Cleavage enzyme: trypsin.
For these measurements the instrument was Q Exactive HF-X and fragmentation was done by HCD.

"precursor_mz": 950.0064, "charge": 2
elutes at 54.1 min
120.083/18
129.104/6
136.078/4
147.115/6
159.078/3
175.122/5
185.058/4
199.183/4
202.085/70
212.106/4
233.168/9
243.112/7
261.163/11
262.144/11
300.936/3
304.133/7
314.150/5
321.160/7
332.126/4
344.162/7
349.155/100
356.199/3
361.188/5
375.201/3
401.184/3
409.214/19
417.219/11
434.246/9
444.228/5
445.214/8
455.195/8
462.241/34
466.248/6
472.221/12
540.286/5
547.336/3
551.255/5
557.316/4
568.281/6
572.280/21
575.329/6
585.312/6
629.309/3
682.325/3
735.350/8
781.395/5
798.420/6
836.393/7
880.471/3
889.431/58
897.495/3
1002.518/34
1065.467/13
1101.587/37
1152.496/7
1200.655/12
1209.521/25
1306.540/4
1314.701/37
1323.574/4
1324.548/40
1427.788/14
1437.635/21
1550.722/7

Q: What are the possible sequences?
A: ASANQINVVLPYYGYAR
Estimated confidence: firm

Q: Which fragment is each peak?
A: {"175.122": "y1", "466.248": "y4", "629.309": "y5", "889.431": "y7", "1002.518": "y8", "1101.587": "y9", "1200.655": "y10", "1314.701": "y11", "1427.788": "y12", "159.078": "b2", "344.162": "b4", "472.221": "b5", "585.312": "b6", "798.420": "b8", "897.495": "b9", "212.106": "b3-H2O", "455.195": "b5-NH3", "568.281": "b6-NH3", "682.325": "b7-NH3", "781.395": "b8-NH3", "880.471": "b9-NH3", "444.228": "a5", "314.150": "internal ANQ", "356.199": "internal NQI", "401.184": "internal SANQ", "136.078": "imm(Y)"}

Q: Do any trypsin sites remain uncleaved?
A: None present.

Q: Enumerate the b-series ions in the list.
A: b2, b4, b5, b6, b8 and b9.

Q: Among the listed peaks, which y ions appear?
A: y1, y4, y5, y7, y8, y9, y10, y11 and y12.